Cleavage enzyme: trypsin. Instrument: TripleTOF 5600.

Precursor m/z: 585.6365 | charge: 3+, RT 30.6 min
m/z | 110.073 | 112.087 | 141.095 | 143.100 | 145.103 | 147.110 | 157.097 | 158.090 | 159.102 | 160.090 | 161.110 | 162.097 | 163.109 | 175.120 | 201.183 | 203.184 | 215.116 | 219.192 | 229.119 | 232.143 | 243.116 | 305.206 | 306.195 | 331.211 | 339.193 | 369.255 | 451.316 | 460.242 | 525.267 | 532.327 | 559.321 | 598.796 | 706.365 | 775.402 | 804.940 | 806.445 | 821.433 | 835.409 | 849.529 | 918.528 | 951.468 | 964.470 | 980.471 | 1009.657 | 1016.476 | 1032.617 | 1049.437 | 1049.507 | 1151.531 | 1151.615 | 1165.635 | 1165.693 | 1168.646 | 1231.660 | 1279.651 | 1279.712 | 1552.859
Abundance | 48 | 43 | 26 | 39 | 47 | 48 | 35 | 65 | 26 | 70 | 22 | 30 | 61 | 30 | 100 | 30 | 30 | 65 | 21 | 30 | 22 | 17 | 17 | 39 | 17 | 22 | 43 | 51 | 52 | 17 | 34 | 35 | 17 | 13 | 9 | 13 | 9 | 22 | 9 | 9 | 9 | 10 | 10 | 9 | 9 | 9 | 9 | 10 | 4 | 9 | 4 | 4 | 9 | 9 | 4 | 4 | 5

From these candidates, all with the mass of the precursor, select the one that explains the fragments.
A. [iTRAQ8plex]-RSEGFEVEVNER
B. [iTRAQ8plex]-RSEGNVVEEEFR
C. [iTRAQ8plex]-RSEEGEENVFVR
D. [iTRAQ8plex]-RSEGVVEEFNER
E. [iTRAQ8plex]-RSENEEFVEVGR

Answer: E, [iTRAQ8plex]-RSENEEFVEVGR.

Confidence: near certain, 99%
Marked peaks: {"y1-NH3": 158.090, "b6++": 525.267, "imm R-NH3": 112.087, "y3": 331.211, "b7++": 598.796, "y5": 559.321, "y1": 175.120, "y2-NH3": 215.116, "y2": 232.143, "b3++": 339.193, "y8": 964.470, "b6": 1049.507}